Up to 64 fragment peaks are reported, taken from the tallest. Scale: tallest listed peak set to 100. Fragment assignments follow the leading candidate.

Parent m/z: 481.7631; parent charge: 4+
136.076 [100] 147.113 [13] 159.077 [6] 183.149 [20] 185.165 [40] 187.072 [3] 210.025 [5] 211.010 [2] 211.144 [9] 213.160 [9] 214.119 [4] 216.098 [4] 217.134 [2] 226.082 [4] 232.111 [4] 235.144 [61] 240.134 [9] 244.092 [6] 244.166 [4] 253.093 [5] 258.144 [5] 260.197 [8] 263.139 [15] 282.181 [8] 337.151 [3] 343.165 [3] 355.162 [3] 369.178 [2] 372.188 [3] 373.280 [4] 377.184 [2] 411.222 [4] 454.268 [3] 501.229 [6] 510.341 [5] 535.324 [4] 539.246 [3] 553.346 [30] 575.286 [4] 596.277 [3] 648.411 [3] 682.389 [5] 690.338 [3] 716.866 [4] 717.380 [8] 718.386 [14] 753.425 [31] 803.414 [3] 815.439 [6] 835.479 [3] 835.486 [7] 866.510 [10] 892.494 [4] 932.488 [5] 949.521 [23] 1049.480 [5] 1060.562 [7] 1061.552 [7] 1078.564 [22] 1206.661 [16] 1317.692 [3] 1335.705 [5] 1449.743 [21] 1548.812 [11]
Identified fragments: y1 at 147.113; y2 at 260.197; y3 at 373.280; y4 at 510.341; y7 at 835.479; y8 at 892.494; y9 at 949.521; y10 at 1078.564; y11 at 1206.661; y12 at 1335.705; y13 at 1449.743; y14 at 1548.812; b2 at 213.160; y9-NH3 at 932.488; y10-H2O at 1060.562; y12-H2O at 1317.692; y13-NH3 2+ at 716.866; a2 at 185.165; int. EG-CO at 159.077; int. EG at 187.072; int. VN at 214.119; int. NE-CO at 216.098; int. NE-H2O at 226.082; int. VY-CO at 235.144; int. EK-H2O at 240.134; int. NE at 244.092; int. EK at 258.144; int. VY at 263.139; int. NEK at 372.188; int. YVN at 377.184; int. NEKE at 501.229; immonium Y at 136.076
Proposed peptide: IVYVNEKEGGPNNHLLK [99%]
PTMs: none; Monoisotopic mass: 1923.0214 Da; Precursor mass error: +1.0 ppm; Bonds covered: 13 of 16; Taxon: Homo sapiens; Measured neutral mass: 1923.023 Da; Order taken from the database: I1-V2, P11-N13

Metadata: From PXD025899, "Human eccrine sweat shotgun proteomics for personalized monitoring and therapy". The biological material was derived from Homo sapiens. The sample: material: eccrine sweat; clinical group: healthy. Peptides were generated by digestion with trypsin. What were the spectra measured on? Q Exactive Plus. Note that fragments of known charge are reported as if singly charged.